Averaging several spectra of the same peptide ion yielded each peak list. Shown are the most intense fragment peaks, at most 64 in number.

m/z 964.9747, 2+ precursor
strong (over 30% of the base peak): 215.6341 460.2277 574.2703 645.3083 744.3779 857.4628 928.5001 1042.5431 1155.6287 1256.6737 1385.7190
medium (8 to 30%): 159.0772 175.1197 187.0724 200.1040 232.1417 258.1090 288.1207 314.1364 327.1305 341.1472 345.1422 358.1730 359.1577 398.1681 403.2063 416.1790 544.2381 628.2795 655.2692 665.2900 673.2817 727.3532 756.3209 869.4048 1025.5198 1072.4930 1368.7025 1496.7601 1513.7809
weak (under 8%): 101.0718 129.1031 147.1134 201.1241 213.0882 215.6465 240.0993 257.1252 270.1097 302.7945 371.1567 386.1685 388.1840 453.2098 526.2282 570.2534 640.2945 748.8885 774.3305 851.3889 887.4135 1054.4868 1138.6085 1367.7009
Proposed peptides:
- DATGAQETLNAIVANGGNGR [almost certain, 99%]
Modifications: none; Formula: C77H129N27O31; Calculated monoisotopic mass: 1927.9348 Da; Residues whose order the peaks leave open: D1-A2, G17-N18
Peak assignments:
Imm-Q	101.0718
a2	159.0772
y1	175.1197
b2	187.0724
int(AQ)	200.1040
y2	232.1417
int(QE-H2O)	240.0993
int(GAQ)	257.1252
int(QE)	258.1090
b3-H2O	270.1097
b3	288.1207
b4-H2O	327.1305
int(QET-H2O)	341.1472
b4	345.1422
int(TGAQ)	358.1730
int(QET)	359.1577
int(GAQE)	386.1685
a5	388.1840
b5-H2O	398.1681
y4	403.2063
b5	416.1790
y5	460.2277
b6-H2O	526.2282
b6	544.2381
y6	574.2703
y7-NH3	628.2795
y7	645.3083
b7-H2O	655.2692
b7	673.2817
y8-NH3	727.3532
y8	744.3779
b8-H2O	756.3209
b8	774.3305
y9	857.4628
b9-H2O	869.4048
b9	887.4135
y10	928.5001
y11-NH3	1025.5198
y11	1042.5431
b11-H2O	1054.4868
b11	1072.4930
y12-NH3	1138.6085
y12	1155.6287
y13	1256.6737
y14-H2O	1367.7009
y14-NH3	1368.7025
y14	1385.7190
y15-NH3	1496.7601
y15	1513.7809

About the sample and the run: Sample species: Escherichia coli. Dissociation method: HCD.